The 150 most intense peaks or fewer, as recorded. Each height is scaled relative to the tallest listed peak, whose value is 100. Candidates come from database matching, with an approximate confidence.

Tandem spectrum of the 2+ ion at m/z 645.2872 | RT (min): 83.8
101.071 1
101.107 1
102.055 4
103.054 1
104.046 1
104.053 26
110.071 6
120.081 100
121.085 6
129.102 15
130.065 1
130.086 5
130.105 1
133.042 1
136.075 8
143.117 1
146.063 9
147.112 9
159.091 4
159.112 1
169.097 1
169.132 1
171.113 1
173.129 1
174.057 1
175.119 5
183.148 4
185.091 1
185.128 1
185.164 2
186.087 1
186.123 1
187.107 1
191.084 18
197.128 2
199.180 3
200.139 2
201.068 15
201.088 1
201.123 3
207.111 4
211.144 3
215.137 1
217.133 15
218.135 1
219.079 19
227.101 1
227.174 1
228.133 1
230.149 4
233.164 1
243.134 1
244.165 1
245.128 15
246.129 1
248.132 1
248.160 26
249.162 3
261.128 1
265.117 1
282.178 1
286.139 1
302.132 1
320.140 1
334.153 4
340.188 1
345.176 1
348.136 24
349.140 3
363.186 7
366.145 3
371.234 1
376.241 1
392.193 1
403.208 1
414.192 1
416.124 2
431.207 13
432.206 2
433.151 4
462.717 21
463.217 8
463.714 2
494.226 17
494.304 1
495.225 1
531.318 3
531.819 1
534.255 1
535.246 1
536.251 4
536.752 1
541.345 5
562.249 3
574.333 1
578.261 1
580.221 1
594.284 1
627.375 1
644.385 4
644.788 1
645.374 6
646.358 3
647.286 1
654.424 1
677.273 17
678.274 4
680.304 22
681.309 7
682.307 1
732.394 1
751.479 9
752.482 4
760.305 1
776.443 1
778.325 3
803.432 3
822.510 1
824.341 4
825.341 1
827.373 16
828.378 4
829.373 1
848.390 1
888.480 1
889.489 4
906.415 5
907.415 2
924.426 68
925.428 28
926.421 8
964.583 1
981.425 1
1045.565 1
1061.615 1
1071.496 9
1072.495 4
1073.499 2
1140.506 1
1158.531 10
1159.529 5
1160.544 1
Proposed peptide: MSFPFWMDTK (firm)
Modified residues: none
Formula: C61H84N12O15S2
Calculated mass: 1288.5621 Da
Mass error: -1.7 ppm
Backbone bonds with an ion: 9 of 9
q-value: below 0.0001
Precursor neutral mass: 1288.560 Da
Order not fixed by the main ion series: none
Annotation:
mz,ion
101.11,Imm-K
104.05,Imm-M
120.08,Imm-F
121.09,Imm-F isotope
129.10,y1-H2O
130.09,y1-NH3
130.11,y1-H2O isotope
147.11,y1
159.09,Imm-W
191.08,a2
201.07,b2-H2O
217.13,internal FP-CO
218.14,internal FP-CO isotope
219.08,b2
230.15,y2-H2O
245.13,internal FP
246.13,internal FP isotope
248.16,y2
249.16,y2 isotope
334.15,internal FW
345.18,y3-H2O
348.14,b3-H2O
349.14,b3-H2O isotope
363.19,y3
366.15,b3
392.19,internal FPF
414.19,y6++
431.21,internal PFW
432.21,internal PFW isotope
433.15,internal WMD
462.72,y7++
463.22,y7++ isotope
463.71,y7++ 2nd isotope
494.23,y4
495.23,y4 isotope
536.25,y8++
536.75,y8++ isotope
562.25,internal PFWM
580.22,internal FWMD
677.27,internal PFWMD
678.27,internal PFWMD isotope
680.30,y5
681.31,y5 isotope
682.31,y5 2nd isotope
778.33,internal PFWMDT
827.37,y6
828.38,y6 isotope
906.42,y7-H2O
907.42,y7-H2O isotope
924.43,y7
925.43,y7 isotope
1071.50,y8
1072.50,y8 isotope
1073.50,y8 2nd isotope
1140.51,y9-H2O
1158.53,y9
1159.53,y9 isotope

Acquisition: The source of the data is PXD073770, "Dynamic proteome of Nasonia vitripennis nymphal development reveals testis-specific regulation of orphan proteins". The sample was obtained from Nasonia vitripennis. Digestion protease: trypsin. Acquisition instrument: Q Exactive HF.